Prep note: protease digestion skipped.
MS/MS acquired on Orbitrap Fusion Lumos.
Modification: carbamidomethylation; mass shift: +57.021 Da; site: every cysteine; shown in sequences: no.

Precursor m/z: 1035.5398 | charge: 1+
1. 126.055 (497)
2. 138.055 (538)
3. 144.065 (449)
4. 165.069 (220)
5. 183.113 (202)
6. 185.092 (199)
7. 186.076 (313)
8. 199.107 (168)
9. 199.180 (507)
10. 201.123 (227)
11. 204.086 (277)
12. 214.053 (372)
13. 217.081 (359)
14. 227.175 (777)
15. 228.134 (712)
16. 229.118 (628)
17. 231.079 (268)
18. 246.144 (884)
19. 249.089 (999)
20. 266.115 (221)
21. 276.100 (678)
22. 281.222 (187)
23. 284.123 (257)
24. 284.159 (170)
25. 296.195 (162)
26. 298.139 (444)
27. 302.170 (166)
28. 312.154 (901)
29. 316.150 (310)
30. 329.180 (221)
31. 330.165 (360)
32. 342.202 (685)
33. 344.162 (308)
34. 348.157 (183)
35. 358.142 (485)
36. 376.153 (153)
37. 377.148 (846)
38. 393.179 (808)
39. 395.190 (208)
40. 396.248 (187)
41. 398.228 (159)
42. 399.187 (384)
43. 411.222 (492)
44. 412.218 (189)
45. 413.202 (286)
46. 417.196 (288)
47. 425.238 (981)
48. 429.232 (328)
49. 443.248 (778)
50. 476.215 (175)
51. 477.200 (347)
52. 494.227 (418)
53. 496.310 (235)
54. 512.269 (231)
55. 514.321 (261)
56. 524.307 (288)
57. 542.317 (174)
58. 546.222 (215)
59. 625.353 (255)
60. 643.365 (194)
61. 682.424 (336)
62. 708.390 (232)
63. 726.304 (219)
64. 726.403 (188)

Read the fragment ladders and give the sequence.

The neutral mass is 1034.533 Da for the 1+ precursor at m/z 1035.5398.

Stepping through the y ions from the C-terminus, beginning from water plus a proton (19.018):
y2 246.144: +227.126 = possibly A + R, or L/I + N, or Q + V (order not shown)
y3 393.179: +147.035 = M(+15.99)
y4 494.227: +101.048 = T
Between the last y ion and the whole peptide (MH+): 541.31 = an unresolved gap

b series from the N-terminal end, starting value H+ (1.007):
b2 227.175: +226.168 = perhaps L/I + L/I
b3 342.202: +115.027 = D
b4 443.248: +101.046 = T
b5 542.317: +99.069 = V
b6 643.365: +101.048 = T
Gap from the last b ion to MH+ - H2O: 374.16 = an unresolved gap

That gives {226.168}DTVTM(+15.99){227.126}; these steps do not settle the rest.

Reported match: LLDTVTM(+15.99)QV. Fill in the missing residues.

LL weighs 226.168, for the gap of 226.168.
QV weighs 227.127, for the gap of 227.126.
Its calculated mass is 1034.532 Da, and the precursor gives 1034.533.

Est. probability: 99%
Labelled peaks:
199.18	a2
227.18	b2
228.13	y2-H2O
246.14	y2
284.16	int TVT-H2O
298.14	int DTV-H2O
302.17	int TVT
312.15	int LDT-H2O
316.15	int DTV
329.18	y3-CH4SO
330.17	int LDT
342.20	b3
348.16	int VTM(+15.99)
377.15	int TM(+15.99)Q
393.18	y3
417.20	int DTVT
425.24	b4-H2O
429.23	int LDTV
443.25	b4
476.22	y4-H2O
477.20	y4-NH3
494.23	y4
514.32	a5
524.31	b5-H2O
542.32	b5
625.35	b6-H2O
643.37	b6
726.40	b7-CH4SO